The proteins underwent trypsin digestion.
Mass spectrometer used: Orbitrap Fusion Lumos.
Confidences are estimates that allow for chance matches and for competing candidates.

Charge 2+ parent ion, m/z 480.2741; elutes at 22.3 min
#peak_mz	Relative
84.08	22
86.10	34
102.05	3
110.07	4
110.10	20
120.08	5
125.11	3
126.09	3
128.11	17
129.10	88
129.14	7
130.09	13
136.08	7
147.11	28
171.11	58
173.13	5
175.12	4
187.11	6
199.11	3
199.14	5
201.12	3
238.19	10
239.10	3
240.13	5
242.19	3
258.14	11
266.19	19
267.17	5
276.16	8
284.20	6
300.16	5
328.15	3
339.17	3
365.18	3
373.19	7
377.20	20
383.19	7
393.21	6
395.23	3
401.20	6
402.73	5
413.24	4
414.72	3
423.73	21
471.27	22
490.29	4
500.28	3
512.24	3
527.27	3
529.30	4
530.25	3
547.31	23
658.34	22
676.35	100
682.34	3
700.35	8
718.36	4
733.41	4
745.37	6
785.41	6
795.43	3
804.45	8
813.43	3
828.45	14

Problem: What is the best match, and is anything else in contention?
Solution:
1) (+42.01)-LKEGITEK	fairly confident

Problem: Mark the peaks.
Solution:
676.35	y6
129.10	y1-H2O
171.11	internal-GI
86.10	L/I immonium
147.11	y1
547.31	y5
471.27	precursor-H2O++
84.08	K-NH3 immonium
658.34	y6-H2O
377.20	y3
266.19	b2-H2O
128.11	a1
130.09	y1-NH3
258.14	y2-H2O
804.45	y7
276.16	y2
401.20	internal-EGIT
284.20	b2
402.73	y7++
300.16	internal-EGI
267.17	b2-NH3
413.24	b3
490.29	y4
529.30	y5-H2O
102.05	E immonium
813.43	b7
795.43	b7-H2O
395.23	b3-H2O

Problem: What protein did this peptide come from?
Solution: UPF0597 protein CLI71_04110 (CLI71_04110, A0A2A6EGP1), residues 117 to 124 (shared; other genes: 11).

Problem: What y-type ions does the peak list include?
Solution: y1, y2, y3, y4, y5, y6 and y7.

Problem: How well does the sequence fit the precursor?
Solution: By calculation the m/z is 480.2740, which means an error of +0.1 ppm.

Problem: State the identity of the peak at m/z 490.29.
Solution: Ion: y4. m/z: 490.29. Corresponds to the last 4 residues (ITEK), charge 1+.